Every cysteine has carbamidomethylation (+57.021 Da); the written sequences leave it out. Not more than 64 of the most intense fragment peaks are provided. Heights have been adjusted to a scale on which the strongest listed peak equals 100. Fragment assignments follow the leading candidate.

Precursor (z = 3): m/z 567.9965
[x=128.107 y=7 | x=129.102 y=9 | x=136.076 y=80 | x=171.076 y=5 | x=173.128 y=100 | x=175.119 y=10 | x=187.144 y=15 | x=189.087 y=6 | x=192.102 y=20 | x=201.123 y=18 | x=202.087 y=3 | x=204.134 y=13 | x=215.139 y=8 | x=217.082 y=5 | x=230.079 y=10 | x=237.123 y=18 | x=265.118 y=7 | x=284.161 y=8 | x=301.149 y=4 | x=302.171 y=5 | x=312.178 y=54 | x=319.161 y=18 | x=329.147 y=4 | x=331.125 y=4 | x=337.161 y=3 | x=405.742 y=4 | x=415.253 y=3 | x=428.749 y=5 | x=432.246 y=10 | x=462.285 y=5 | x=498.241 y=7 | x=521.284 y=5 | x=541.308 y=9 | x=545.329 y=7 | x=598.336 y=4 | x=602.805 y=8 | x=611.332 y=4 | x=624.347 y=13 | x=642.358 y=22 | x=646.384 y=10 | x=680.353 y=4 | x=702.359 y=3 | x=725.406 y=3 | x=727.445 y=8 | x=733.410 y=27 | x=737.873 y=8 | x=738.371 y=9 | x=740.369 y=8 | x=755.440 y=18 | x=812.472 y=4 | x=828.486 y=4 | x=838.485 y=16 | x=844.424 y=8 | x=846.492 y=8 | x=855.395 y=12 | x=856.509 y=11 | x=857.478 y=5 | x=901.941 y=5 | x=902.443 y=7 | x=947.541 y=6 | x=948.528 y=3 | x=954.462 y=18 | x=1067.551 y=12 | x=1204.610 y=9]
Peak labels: 129.10 [y_1-H2O+]; 204.13 [y_2+]; 284.16 [int(TLS-H2O)]; 301.15 [y_3-H2O+]; 302.17 [int(TLS)]; 319.16 [y_3+]; 415.25 [int(VTLT)]; 428.75 [b_8++]; 432.25 [y_4+]; 541.31 [b_5+]; 545.33 [y_5+]; 624.35 [b_6-H2O+]; 642.36 [b_6+]; 727.45 [a_7+]; 733.41 [y_7+]; 755.44 [b_7+]; 828.49 [y_8-H2O+]; 838.49 [b_8-H2O+]; 846.49 [y_8+]; 947.54 [y_9+]
Matches:
1. LRDGVTLTLSTLIDGK [very high, 99%]
Calculated monoisotopic mass: 1700.9672 Da; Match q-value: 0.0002

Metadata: The protease here was trypsin. Which instrument? Q Exactive HF.